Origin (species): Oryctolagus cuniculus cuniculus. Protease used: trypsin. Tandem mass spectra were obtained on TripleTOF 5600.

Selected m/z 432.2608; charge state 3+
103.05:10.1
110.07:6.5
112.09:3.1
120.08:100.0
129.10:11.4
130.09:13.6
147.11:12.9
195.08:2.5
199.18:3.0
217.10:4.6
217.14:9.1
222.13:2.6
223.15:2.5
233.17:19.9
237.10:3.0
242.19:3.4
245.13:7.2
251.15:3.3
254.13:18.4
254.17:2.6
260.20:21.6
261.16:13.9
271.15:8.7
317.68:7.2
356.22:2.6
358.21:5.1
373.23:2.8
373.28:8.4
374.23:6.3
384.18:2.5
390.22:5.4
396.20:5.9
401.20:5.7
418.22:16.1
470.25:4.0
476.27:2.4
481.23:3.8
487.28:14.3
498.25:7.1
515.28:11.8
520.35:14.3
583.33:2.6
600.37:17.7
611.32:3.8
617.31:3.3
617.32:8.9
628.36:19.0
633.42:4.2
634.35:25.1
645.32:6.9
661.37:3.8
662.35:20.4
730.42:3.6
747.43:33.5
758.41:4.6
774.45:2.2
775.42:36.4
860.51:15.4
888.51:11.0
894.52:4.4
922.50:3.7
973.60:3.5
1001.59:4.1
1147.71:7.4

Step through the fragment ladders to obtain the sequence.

Charge 3+ and m/z 432.2608 put the neutral mass of the precursor at 1293.761 Da.

In the y series, reading runs from the C-terminus and begins at water plus a proton (19.018):
y1 147.11: +128.09 = K
y2 260.20: +113.09 = L/I
y3 373.28: +113.08 = L/I
y4 520.35: +147.07 = F
y5 633.42: +113.07 = L/I
MH+ exceeds the last y ion by 661.35, corresponding to an unresolved gap

b ions, from the N-terminus, starting at a proton (1.007):
b ion 418.22: +417.21 = an unresolved gap
b ion 515.28: +97.06 = P
b ion 662.35: +147.07 = F
b ion 775.42: +113.07 = L/I
b ion 922.50: +147.08 = F
The whole peptide (MH+ - H2O) lies 354.26 above the last b ion, matching an unresolved gap

That gives [417.21 Da]PFLFLLK; these steps do not settle the rest. L stands for leucine or isoleucine, which have the same mass.

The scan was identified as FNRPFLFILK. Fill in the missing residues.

Gap 417.21 -> FNR (417.212)
Calculated mass 1293.760 Da; observed 1293.761 Da.

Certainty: 99%
Ions assigned: {"y1": 147.11, "y2": 260.20, "y3": 373.28, "y4": 520.35, "y5": 633.42, "y9": 1147.71, "b3": 418.22, "b4": 515.28, "b5": 662.35, "b6": 775.42, "b7": 922.50, "y1-18": 129.10, "y1-17": 130.09, "y2-18": 242.19, "y7-17": 860.51, "b3-17": 401.20, "b4-17": 498.25, "b5-17": 645.32, "b6-17": 758.41, "a3": 390.22, "a4": 487.28, "a5": 634.35, "a6": 747.43, "internal PF-28": 217.14, "internal FL-28": 233.17, "internal PF": 245.13, "internal FL": 261.16, "internal NR": 271.15, "internal PFL": 358.21, "immonium R-17": 112.09, "immonium F": 120.08}